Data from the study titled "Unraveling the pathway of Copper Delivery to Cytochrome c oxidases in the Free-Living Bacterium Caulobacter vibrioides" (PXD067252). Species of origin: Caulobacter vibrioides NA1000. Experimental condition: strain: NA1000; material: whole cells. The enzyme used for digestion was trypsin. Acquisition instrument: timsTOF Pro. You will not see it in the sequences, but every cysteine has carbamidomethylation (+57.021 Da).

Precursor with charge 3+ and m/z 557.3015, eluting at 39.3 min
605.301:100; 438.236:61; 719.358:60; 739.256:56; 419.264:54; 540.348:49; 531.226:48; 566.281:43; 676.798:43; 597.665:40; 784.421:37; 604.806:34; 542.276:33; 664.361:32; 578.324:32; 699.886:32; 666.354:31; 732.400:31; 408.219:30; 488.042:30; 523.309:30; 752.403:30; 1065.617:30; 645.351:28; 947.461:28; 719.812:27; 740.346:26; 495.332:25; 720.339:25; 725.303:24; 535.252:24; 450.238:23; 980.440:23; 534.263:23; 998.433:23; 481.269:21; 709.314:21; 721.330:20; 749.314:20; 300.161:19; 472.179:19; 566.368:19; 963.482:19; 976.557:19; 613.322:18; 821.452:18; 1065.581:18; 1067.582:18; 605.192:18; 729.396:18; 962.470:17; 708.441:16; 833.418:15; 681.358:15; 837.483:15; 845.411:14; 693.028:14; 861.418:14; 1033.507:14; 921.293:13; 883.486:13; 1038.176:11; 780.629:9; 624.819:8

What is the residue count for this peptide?
15 residues in total.

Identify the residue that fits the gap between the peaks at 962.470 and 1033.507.
Between the peaks lies a gap of 71.037, matching alanine (A), for which the residue mass is 71.037.

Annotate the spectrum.
y4 at 534.263, y5 +A at 605.301, y6 +D at 720.339, y7 +L at 833.418, y8 +E at 962.470, y9 +A at 1033.507, b5 at 540.348, b7 +PA at 708.441, b8 +E at 837.483, b10 +LD at 1065.581

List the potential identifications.
IKLANPAELDALMDR (confidence 99%)

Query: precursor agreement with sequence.
Using the theoretical m/z of 557.3029, one obtains an error of -2.5 ppm.

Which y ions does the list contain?
y4, y5, y6, y7, y8 and y9.